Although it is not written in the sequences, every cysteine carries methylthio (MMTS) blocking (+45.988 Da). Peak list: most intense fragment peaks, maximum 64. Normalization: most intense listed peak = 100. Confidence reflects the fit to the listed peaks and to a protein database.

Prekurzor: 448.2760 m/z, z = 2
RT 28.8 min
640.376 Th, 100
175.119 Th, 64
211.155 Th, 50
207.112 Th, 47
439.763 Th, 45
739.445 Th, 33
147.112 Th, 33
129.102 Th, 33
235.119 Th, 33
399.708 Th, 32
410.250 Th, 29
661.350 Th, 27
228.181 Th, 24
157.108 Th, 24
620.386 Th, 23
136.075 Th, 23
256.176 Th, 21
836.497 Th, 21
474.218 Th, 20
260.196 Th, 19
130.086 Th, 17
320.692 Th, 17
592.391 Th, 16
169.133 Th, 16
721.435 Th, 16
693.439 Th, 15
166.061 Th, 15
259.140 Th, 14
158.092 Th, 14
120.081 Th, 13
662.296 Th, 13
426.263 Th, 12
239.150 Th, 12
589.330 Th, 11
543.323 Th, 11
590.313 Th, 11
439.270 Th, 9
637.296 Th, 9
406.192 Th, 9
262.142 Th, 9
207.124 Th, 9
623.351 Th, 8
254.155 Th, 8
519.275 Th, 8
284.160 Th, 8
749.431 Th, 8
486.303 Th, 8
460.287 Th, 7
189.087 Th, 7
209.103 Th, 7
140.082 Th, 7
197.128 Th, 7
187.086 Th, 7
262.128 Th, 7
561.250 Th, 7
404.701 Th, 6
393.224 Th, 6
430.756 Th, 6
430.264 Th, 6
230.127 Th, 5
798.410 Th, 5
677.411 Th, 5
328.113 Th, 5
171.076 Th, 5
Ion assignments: y1 = 175.119; y4 = 486.303; y5 = 543.323; y6 = 640.376; y6 2+ = 320.692; y7 = 739.445; b2 = 256.176; b4 = 410.250; b5 2+ = 254.155; b6 = 620.386; b7 = 721.435; y1-H2O = 157.108; y1-NH3 = 158.092; y2-NH3 = 259.140; y6-NH3 = 623.351; b2-NH3 = 239.150; b4-NH3 = 393.224; a2 = 228.181; a6 = 592.391; a7 = 693.439; prec-H2O 2+ = 439.270; prec-NH3 2+ = 439.763; internal-VP-CO = 169.133; internal-VP = 197.128
Putative peptide: RVPGPLTR [very high]
Mods: none
Calculated monoisotopic mass: 894.5399 Da
Explained intensity: 48%
Cleavages seen: 7 of 7
Protein: Protein CHUP1, chloroplastic (AXG93_1593s1130, A0A176WMQ7)
Protein's organism: Marchantia polymorpha
Observed mass: 894.537 Da

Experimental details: Derived from Marchantia polymorpha. Cleavage enzyme: trypsin. Fragmentation by HCD; spectra measured on Orbitrap Exploris 480.